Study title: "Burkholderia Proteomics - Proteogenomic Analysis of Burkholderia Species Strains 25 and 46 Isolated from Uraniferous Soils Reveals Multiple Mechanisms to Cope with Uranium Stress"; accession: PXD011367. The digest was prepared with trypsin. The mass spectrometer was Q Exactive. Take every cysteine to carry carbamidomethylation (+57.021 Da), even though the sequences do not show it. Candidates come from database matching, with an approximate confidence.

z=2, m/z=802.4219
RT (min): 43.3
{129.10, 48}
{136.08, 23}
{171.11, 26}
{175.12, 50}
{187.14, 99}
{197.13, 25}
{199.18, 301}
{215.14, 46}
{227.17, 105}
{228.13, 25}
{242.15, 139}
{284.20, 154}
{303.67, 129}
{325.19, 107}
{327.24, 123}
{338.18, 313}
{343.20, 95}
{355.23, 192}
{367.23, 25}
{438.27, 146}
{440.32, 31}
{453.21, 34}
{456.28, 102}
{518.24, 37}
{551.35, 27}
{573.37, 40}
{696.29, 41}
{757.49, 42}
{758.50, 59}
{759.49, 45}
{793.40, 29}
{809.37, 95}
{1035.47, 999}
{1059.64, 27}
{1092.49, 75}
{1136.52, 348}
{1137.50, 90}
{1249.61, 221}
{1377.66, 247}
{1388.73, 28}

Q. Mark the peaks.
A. 1035.47 = y(8) | 1136.52 = y(9) | 338.18 = y(2) | 199.18 = a(2) | 1377.66 = y(12) | 1249.61 = y(10) | 355.23 = b(4) | 284.20 = b(3) | 242.15 = internal IGA | 327.24 = a(4) | 227.17 = b(2) | 187.14 = internal LT-CO | 343.20 = internal GALT | 809.37 = y(6) | 175.12 = y(1) | 215.14 = internal LT | 696.29 = y(5) | 518.24 = y(8)²⁺ | 453.21 = y(3) | 551.35 = b(6)-H2O | 171.11 = internal IG | 197.13 = internal LT-H2O | 228.13 = internal LN | 136.08 = imm. Y

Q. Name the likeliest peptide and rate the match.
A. LIGALTPELNEDYR, 99%

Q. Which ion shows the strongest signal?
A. Ion y(8) is the peak at m/z 1035.47: the last 8 residues (PELNEDYR), charge 1+.

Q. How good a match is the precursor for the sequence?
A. The m/z calculates to 802.4199, so the error is +2.4 ppm.